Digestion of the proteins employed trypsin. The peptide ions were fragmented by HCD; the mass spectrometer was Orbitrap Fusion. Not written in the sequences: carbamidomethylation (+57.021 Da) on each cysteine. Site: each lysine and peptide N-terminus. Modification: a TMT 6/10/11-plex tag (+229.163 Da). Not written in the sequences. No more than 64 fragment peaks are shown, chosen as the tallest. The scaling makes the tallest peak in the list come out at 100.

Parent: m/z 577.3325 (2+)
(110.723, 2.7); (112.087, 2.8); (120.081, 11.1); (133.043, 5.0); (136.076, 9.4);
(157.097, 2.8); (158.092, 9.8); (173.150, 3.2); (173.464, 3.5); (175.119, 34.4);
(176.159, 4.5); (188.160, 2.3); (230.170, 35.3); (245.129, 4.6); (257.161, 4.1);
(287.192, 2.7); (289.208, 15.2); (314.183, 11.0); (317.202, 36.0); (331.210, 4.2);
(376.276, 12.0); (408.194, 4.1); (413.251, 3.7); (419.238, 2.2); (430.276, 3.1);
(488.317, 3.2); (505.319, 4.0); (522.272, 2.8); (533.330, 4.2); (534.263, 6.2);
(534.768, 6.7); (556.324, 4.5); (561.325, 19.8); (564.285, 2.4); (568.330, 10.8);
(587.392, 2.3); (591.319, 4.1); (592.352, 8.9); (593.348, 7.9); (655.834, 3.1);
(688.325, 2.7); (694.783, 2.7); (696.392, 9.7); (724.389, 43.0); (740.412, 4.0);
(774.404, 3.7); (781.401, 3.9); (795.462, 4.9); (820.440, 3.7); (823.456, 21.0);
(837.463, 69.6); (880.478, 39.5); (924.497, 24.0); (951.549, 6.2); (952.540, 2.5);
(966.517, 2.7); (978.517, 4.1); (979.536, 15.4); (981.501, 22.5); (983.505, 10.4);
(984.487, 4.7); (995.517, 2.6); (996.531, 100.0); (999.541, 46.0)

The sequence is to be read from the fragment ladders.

Neutral mass 1152.650 Da (precursor m/z 577.3325, 2+).

In the y series, reading runs from the C-terminus and begins at water plus a proton (19.018):
y1 175.119: +156.101 = R
y(n) 331.210: +156.091 = a gap (could be R, or G + V, in either order)
y(n) 430.276: +99.066 = V
y(n) 593.348: +163.072 = Y
y(n) 740.412: +147.064 = F
y(n) 837.463: +97.051 = P
How far from the last y ion to MH+? 316.19 = S with the terminal +229.16

b ladder (N-terminus first), start = proton (1.007):
b1 317.202: +316.195 = S with the terminal +229.16
b3 561.325: +244.123 = a gap (could be F + P, or L/I + M, in either order)
b4 724.389: +163.064 = Y
b5 823.456: +99.067 = V
b6 880.478: +57.022 = G
b7 979.536: +99.058 = V
Step from the final b ion to the whole peptide (MH+ - H2O): 156.11 = R

Matched peptide: SPFYVGVR. Calculated mass: 1152.649 Da.

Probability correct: 0.99
Peaks accounted for:
  112.087 imm(R-NH3)
  120.081 imm(F)
  136.076 imm(Y)
  157.097 internal VG
  158.092 y1-NH3
  175.119 y1
  230.170 tag ion
  245.129 internal PF
  257.161 y2-NH3
  289.208 a1
  314.183 y3-NH3
  317.202 b1
  331.210 y3
  408.194 internal PFY
  413.251 y4-NH3
  419.238 y7 2+
  430.276 y4
  533.330 a3
  561.325 b3
  564.285 internal PFYVG
  568.330 prec-H2O 2+
  593.348 y5
  696.392 a4
  724.389 b4
  740.412 y6
  795.462 a5
  820.440 y7-NH3
  823.456 b5
  837.463 y7
  880.478 b6
  951.549 a7
  979.536 b7